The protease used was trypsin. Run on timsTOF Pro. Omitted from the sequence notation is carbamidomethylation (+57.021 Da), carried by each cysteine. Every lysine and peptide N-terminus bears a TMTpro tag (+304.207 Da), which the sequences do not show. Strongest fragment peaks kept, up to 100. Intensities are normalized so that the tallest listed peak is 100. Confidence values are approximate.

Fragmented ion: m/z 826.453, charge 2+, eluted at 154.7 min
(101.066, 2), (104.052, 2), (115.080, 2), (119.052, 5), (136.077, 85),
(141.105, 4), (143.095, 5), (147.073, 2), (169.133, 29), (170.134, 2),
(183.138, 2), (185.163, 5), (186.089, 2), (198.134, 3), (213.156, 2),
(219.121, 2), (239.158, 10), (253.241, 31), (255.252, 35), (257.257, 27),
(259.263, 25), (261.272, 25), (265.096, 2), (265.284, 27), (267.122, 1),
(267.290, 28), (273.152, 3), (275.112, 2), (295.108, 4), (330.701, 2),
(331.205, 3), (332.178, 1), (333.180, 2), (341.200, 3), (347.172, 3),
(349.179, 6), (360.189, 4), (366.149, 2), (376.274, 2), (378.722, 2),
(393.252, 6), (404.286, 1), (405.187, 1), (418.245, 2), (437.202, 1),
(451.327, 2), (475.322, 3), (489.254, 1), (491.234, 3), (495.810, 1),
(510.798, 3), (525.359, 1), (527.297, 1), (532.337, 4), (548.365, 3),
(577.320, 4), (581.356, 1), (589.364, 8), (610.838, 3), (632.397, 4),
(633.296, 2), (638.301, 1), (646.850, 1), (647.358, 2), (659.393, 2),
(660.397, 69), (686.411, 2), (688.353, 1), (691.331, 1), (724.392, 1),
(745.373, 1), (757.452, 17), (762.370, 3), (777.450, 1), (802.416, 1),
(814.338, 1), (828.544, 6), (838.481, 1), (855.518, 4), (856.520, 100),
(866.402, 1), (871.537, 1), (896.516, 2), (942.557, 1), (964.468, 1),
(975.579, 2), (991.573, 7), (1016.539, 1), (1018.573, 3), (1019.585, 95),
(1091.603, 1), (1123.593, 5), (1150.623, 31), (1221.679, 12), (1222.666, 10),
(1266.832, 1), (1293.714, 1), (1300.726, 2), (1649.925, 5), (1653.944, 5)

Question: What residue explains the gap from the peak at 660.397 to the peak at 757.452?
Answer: The step is 97.055; proline (P) has residue mass 97.053 and matches it.

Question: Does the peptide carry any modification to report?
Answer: No modifications to list.

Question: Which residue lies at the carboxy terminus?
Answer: It is glutamate (E).

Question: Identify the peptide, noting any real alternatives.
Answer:
- VGAGAPVYMAAVLE 99%

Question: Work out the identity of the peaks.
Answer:
  856.520 b7
  1019.585 b8
  136.077 Y immonium
  660.397 b5
  1150.623 b9
  757.452 b6
  1221.679 b10
  589.364 b4
  360.189 int. PVY
  532.337 b3
  491.234 int. PVYM
  104.052 M immonium
  186.089 int. GAG
  366.149 int. YMA
  404.286 b1

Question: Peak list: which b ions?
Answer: b1, b3, b4, b5, b6, b7, b8, b9 and b10.

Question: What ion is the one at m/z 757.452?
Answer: At m/z 757.452 the ion is b6, which denotes the first 6 residues (VGAGAP), charge 1+.